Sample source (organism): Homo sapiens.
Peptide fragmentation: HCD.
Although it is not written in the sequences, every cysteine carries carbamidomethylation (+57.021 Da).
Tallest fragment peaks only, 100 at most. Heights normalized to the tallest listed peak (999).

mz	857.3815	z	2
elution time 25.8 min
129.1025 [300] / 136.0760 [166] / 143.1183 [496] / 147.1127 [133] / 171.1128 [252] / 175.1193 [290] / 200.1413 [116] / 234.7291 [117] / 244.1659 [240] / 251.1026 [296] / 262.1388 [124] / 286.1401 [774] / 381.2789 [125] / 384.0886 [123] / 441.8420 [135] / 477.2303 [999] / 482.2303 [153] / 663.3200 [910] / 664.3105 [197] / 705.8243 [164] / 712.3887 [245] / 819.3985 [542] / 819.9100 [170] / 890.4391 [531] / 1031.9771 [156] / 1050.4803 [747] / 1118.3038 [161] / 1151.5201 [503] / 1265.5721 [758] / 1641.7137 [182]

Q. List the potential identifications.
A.
  AVDYNTCAGVWSQDK: confident

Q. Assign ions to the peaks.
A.
129.1025,y1-H2O
136.0760,imm(Y)
143.1183,a2
147.1127,y1
171.1128,b2
262.1388,y2
286.1401,b3
477.2303,y4
663.3200,y5
819.3985,y7
890.4391,y8
1050.4803,y9
1151.5201,y10
1265.5721,y11

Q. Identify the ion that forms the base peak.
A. The identity of the m/z 477.2303 peak is y4: the last 4 residues (SQDK), charge 1+.

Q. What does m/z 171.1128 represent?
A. The peak at m/z 171.1128 belongs to b2, i.e. the first 2 residues (AV), charge 1+.